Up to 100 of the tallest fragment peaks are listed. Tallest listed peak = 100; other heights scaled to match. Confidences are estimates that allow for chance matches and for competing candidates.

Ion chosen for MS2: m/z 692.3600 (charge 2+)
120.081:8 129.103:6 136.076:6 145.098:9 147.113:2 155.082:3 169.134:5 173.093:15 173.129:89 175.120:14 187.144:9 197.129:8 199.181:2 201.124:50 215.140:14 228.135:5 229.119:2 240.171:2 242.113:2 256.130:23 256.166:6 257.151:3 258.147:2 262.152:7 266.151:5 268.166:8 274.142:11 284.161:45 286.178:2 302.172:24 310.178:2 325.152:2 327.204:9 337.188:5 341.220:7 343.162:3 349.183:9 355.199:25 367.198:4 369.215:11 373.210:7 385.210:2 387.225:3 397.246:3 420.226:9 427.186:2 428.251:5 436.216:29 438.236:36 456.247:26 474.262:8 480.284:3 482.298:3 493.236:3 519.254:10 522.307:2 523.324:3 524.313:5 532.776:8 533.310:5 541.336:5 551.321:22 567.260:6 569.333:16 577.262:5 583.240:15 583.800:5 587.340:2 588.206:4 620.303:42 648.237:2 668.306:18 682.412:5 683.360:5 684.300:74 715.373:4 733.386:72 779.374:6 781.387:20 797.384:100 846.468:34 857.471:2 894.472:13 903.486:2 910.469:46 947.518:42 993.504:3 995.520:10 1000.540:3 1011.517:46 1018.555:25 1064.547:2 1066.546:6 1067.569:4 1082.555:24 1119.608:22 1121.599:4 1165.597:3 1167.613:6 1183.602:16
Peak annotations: y1 +R at 175.12, y2 +S at 262.15, y3 +S at 349.18, y4 +S at 436.22, y6 +TM[+15.9949] at 684.30, y7 +L at 797.38, y8 +I at 910.47, y9 +T at 1011.52, y10 +A at 1082.56, y11 +T at 1183.60, b2 +SL at 201.12, b3 +T at 302.17, b4 +A at 373.21, b5 +T at 474.26, b6 +I at 587.34, y5-CH4SO at 519.25, y6-CH4SO at 620.30, y7-CH4SO at 733.39, y7-H2O at 779.37, y8-CH4SO at 846.47, y9-CH4SO at 947.52, y9-H2O at 993.50, y10-CH4SO at 1018.56, y10-H2O at 1064.55, y10-H2O²⁺ at 532.78, y11-CH4SO at 1119.61, y11-H2O at 1165.60, b3-H2O at 284.16, b4-H2O at 355.20, b5-H2O at 456.25, b6-H2O at 569.33, b7-H2O at 682.41, a2 at 173.13, precursor-H2O²⁺ at 683.36, internal TA-CO at 145.10, internal TA-H2O at 155.08, internal TA at 173.09, internal LT-CO at 187.14, internal LT-H2O at 197.13, internal LT at 215.14, internal TAT-H2O at 256.13, internal LTA-H2O at 268.17, internal TAT at 274.14, internal LTA at 286.18, internal LTAT at 387.23
Ranked matches:
  SLTATILTM[+15.9949]SSSR (0.90)
Mods: oxidation on M9 | Elemental formula: C56H102N16O22S | Precursor error: -1.5 ppm | Source protein: Class A basic helix-loop-helix protein 15 (BHLHA15, Q7RTS1) | Location: 126-138 | Organism: Homo sapiens | Measured neutral mass: 1382.705 Da | Order not shown by the fragments: S1-L2, T8-M9

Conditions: The sample was taken from Homo sapiens. The proteins had been digested by trypsin. The technique used to fragment the peptides was HCD.